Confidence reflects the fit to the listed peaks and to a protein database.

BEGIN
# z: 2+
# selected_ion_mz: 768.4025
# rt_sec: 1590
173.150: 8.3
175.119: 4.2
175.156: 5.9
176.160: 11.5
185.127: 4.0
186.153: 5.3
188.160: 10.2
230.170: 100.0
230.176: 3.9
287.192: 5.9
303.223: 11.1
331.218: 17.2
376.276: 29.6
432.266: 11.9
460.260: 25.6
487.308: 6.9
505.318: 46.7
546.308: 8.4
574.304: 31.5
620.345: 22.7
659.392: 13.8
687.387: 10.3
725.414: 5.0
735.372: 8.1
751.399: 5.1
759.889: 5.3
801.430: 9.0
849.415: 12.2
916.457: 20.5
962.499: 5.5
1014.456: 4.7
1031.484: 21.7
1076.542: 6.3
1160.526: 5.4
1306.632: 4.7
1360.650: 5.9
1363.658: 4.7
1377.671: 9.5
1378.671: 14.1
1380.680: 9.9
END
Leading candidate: [TMT6plex]-TENLNDDEK[TMT6plex], firm, 99%
PTMs: a TMT 6/10/11-plex tag on the N-terminus and a TMT 6/10/11-plex tag on K9; Chemical formula: C58[13C]8H108N14[15N]2O25; Mass error: +1.6 ppm; Matched intensity: 79%; Bonds covered: 8 of 8; Protein match: Plastin-2 (LCP1, P13796); Residues: 571-579; Observed mass: 1534.790 Da
Peak identities: y1+ (376.28); y2+ (505.32); y3+ (620.35); y4+ (735.37); y5+ (849.42); y6+ (962.50); y7+ (1076.54); b1+ (331.22); b2+ (460.26); b3+ (574.30); b4+ (687.39); b5+ (801.43); b6+ (916.46); b7+ (1031.48); b8+ (1160.53); y2-H2O+ (487.31); b7-NH3+ (1014.46); a1+ (303.22); a2+ (432.27); a3+ (546.31); a4+ (659.39); parent-NH3++ (759.89); cleaved tag (230.17)

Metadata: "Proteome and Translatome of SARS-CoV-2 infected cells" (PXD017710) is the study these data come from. The specimen is from Homo sapiens. Recorded for this sample: run type: fraction series; material: cells; fraction: 1. Digestion protease: trypsin. The mass spectrometer used was Q Exactive HF, with HCD as the fragmentation method.